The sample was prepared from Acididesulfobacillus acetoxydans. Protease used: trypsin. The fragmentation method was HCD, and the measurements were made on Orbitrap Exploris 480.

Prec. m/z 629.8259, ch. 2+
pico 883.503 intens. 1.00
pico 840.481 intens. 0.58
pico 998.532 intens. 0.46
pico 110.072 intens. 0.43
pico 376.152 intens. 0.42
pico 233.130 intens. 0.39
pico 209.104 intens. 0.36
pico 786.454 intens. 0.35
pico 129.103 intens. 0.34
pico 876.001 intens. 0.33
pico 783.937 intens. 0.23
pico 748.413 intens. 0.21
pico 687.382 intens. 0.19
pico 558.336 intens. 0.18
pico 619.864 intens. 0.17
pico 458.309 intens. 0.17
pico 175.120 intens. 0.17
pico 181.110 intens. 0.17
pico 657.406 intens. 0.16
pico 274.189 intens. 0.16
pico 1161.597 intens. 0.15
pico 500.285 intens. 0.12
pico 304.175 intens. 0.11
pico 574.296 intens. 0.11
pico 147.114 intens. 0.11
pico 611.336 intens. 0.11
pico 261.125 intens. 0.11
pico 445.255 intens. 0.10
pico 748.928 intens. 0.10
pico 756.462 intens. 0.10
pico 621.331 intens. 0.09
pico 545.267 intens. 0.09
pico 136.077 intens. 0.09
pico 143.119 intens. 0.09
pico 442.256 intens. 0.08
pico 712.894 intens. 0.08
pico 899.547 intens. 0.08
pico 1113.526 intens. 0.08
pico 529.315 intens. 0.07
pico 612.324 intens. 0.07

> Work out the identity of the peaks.
y1: 175.120
y4: 445.255
y5: 558.336
y6: 657.406
y7: 786.454
y8: 883.503
y8 2+: 442.256
y9: 998.532
y10: 1161.597
b2: 261.125
b3: 376.152
a2: 233.130
Imm-Y: 136.077

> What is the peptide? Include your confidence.
PYDPEVLAQAR
Assignment confidence: 99%

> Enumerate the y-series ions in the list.
y1, y4, y5, y6, y7, y8, y9 and y10.

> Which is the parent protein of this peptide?
Nitrate reductase (DEACI_1356, A0A8S0VWC2), residues 301 to 311.

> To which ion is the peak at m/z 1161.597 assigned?
Identity of m/z 1161.597: y10 - the last 10 residues (YDPEVLAQAR), charge 1+.